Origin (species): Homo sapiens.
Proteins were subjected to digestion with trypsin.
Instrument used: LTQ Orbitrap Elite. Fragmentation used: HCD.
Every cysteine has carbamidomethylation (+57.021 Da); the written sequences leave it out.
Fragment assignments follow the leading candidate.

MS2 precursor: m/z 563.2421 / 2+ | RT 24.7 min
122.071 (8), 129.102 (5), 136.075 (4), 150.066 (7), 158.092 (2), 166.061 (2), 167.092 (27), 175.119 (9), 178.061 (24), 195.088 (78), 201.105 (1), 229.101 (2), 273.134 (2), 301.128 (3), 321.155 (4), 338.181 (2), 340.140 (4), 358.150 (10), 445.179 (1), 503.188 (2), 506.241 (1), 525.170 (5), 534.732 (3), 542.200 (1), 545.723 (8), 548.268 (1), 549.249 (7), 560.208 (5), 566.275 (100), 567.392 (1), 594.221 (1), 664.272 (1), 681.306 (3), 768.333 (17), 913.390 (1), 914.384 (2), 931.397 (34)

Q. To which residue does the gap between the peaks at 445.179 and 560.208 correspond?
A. A gap of 115.029 fits aspartate (D), residue mass 115.027.

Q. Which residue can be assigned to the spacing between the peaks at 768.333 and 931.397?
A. gap=163.064; residue=tyrosine (Y); residue mass=163.063

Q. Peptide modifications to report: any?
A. No reportable modification.

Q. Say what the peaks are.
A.
175.12,y1
338.18,y2
566.28,y4
681.31,y5
768.33,y6
931.40,y7
534.73,y8 2+
195.09,b2
358.15,b3
445.18,b4
560.21,b5
158.09,y1-NH3
321.16,y2-NH3
548.27,y4-H2O
549.25,y4-NH3
664.27,y5-NH3
913.39,y7-H2O
340.14,b3-H2O
542.20,b5-H2O
167.09,a2
201.11,internal-PM-CO
229.10,internal-PM
273.13,internal-HY-CO
301.13,internal-HY
503.19,internal-HYSD
136.08,Y immonium

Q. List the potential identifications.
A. GHYSDPMYR
Estimated probability: 0.99